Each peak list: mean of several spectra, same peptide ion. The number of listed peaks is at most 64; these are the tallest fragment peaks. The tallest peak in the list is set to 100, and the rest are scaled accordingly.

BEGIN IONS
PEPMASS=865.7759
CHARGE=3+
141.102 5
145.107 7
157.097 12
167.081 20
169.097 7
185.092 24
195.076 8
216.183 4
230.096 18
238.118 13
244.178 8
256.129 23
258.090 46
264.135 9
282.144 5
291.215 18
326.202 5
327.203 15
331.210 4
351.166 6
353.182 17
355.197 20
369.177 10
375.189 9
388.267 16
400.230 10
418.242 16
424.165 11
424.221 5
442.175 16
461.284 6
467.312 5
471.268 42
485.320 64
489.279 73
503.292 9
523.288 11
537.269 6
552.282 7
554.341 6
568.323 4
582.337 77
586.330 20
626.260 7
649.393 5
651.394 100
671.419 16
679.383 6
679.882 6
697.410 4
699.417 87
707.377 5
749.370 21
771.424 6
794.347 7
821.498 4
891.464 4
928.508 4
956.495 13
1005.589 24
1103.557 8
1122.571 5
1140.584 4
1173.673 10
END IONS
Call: (+144.10)-VSSAPIPC(+57.02)PSPSPAPSAVPS(+79.97)PPK(+144.10), 0.99
Modifications: an iTRAQ 4-plex tag on the N-terminus, carbamidomethylation on C8, phosphorylation on S20 and an iTRAQ 4-plex tag on K23
Formula: C107[13C]6H184N27[15N]2O36PS
Theoretical neutral mass: 2594.3059 Da
Bond coverage: 13 of 22
From protein: BAG family molecular chaperone regulator 3 (Bag3, Q9JLV1)
Protein positions: 371-393
Organism: Mus musculus
Matched peaks:
291.215 → y1
388.267 → y2
485.320 → y3
749.370 → y5
375.189 → y5^2
1103.557 → y9
552.282 → y9^2
244.178 → b1
331.210 → b2
418.242 → b3
489.279 → b4
586.330 → b5
699.417 → b6
956.495 → b8
1140.584 → b10
467.312 → y3-18
554.341 → y4-98
651.394 → y5-98
326.202 → y5-98^2
821.498 → y7-98
1005.589 → y9-98
503.292 → y9-98^2
1173.673 → y11-98
679.383 → y13-98^2
771.424 → y15-98^2
400.230 → b3-18
471.268 → b4-18
568.323 → b5-18
1122.571 → b10-18
216.183 → a1
461.284 → a4
671.419 → a6
928.508 → a8
141.102 → internal AP-28
157.097 → internal PS-28
167.081 → internal PS-18
169.097 → internal AP
185.092 → internal PS
230.096 → internal PC(+57.02)-28
238.118 → internal SAP-18
256.129 → internal SAP
258.090 → internal PC(+57.02)
264.135 → internal PSP-18
282.144 → internal PSP
353.182 → internal PSPA
355.197 → internal PSAV
369.177 → internal PSPS
424.221 → internal PAPSA
442.175 → internal PC(+57.02)PS
523.288 → internal PAPSAV
537.269 → internal PSPSPA
626.260 → internal PC(+57.02)PSPS
145.107 → intact tag
679.882 → y13-98^2 13C

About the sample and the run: This one is from Mus musculus. Tandem mass spectra were obtained by HCD.